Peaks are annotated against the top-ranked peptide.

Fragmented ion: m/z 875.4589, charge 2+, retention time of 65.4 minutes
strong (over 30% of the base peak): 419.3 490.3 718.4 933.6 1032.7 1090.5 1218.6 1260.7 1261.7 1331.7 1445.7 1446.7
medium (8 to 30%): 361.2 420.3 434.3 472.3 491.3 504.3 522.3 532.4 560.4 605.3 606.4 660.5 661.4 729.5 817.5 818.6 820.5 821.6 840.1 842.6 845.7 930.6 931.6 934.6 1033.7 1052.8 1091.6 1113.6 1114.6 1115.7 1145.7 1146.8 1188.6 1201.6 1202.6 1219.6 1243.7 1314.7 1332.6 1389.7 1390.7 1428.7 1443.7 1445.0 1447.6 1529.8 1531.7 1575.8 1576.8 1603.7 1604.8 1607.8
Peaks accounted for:
| m/z | ion |
|---|---|
| 361.2 | y3 |
| 419.3 | b1 |
| 420.3 | b1 isotope |
| 472.3 | y4-18 |
| 490.3 | y4 |
| 491.3 | y4 isotope |
| 504.3 | a2 |
| 532.4 | b2 |
| 605.3 | y5 |
| 606.4 | y5 isotope |
| 660.5 | b3 |
| 661.4 | b3 isotope |
| 718.4 | y6 |
| 817.5 | y7 |
| 818.6 | y7 isotope |
| 820.5 | b4 |
| 821.6 | b4 isotope |
| 930.6 | y8 |
| 931.6 | y8 isotope |
| 933.6 | b5 |
| 934.6 | b5 isotope |
| 1032.7 | b6 |
| 1033.7 | b6 isotope |
| 1090.5 | y9 |
| 1091.6 | y9 isotope |
| 1145.7 | b7 |
| 1146.8 | b7 isotope |
| 1201.6 | y10-17 |
| 1202.6 | y10-17 isotope |
| 1218.6 | y10 |
| 1219.6 | y10 isotope |
| 1243.7 | b8-17 |
| 1260.7 | b8 |
| 1261.7 | b8 isotope |
| 1314.7 | y11-17 |
| 1331.7 | y11 |
| 1332.6 | y11 isotope |
| 1389.7 | b9 |
| 1390.7 | b9 isotope |
| 1443.7 | b10-17 |
| 1575.8 | b11 |
| 1576.8 | b11 isotope |
Putative IDs:
* [iTRAQ8plex]-NLQC[Carbamidomethyl]LVIDEADR: confident
Mods: an iTRAQ 8-plex tag on the N-terminus and carbamidomethylation on C4
Elemental formula: C66[13C]7H124N21[15N]O25S
Calculated monoisotopic mass: 1748.9034 Da
Matched intensity: 70%
Bond coverage: 10 of 11
Precursor neutral mass: 1748.903 Da

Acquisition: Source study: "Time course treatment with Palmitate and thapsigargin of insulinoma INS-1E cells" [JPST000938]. Sample organism: Rattus rattus. Experimental condition: material: INS-1E insulinoma cells; strain: INS-1E. The protein sample was treated with trypsin for digestion. The fragmentation method was CID, and the measurements were made on LTQ Orbitrap Velos. The fragment scans are low resolution (about ±0.5 m/z).